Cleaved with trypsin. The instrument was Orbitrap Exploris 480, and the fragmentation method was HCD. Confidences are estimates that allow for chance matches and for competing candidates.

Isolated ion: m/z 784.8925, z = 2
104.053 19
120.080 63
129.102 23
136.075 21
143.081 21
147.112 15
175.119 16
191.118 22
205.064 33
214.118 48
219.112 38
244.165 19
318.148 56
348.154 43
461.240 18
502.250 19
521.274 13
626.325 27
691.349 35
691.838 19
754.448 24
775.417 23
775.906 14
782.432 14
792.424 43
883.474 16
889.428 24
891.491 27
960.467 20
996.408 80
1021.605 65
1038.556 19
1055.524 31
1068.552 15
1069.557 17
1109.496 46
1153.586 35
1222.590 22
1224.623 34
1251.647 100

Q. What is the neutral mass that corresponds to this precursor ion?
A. The neutral mass is 1567.770 Da, from (m/z − 1.00728) × 2.

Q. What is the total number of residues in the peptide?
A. It contains 15 residues.

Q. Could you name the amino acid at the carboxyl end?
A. Lysine (K).

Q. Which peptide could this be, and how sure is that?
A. AAAMADFVTAVYNPK - confident

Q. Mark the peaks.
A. {"104.053": "immonium M", "120.080": "immonium F", "129.102": "y1-H2O", "136.075": "immonium Y", "143.081": "b2", "147.112": "y1", "214.118": "b3", "244.165": "y2", "521.274": "y4", "792.424": "y7", "891.491": "y8", "1038.556": "y9", "1153.586": "y10", "1224.623": "y11"}

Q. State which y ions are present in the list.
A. y1, y2, y4, y7, y8, y9, y10 and y11.

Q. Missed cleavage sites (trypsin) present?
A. No missed sites.